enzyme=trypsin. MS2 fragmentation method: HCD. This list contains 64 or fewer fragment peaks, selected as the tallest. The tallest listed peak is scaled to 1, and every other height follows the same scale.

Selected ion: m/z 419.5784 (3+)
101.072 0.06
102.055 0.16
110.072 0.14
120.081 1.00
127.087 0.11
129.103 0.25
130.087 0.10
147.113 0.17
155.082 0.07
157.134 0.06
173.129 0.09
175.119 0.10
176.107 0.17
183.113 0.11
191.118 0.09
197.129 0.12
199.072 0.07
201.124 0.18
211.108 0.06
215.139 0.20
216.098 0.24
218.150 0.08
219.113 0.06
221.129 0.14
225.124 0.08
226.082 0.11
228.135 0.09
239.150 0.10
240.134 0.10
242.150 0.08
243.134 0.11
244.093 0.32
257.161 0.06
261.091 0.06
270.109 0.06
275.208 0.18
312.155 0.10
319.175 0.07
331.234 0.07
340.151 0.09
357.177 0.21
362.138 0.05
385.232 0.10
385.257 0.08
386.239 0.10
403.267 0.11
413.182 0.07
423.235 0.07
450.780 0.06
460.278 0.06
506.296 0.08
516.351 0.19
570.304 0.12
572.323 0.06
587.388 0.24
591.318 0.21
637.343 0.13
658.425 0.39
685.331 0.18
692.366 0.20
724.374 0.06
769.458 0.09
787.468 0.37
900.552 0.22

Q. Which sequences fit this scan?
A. INELEAALQKK
P(correct): 99%
Other contenders: n/a

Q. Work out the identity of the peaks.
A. 101.072 [immonium Q]; 102.055 [immonium E]; 129.103 [y1-18]; 130.087 [y1-17]; 147.113 [y1]; 211.108 [b2-17]; 228.135 [b2]; 275.208 [y2]; 340.151 [b3-17]; 357.177 [b3]; 385.232 [y7-18^2]; 385.257 [y3-18]; 386.239 [y3-17]; 403.267 [y3]; 450.780 [y8^2]; 506.296 [y9-18^2]; 516.351 [y4]; 572.323 [y10^2]; 587.388 [y5]; 658.425 [y6]; 769.458 [y7-18]; 787.468 [y7]; 900.552 [y8]

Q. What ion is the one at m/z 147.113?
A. m/z 147.113 is assigned as y1, that is, the last residue (K), charge 1+.

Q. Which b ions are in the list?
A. b2 and b3.

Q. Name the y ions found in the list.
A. y1, y2, y3, y4, y5, y6, y7, y8 and y10.

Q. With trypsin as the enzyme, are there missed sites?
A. Yes; the enzyme missed 1, after K10.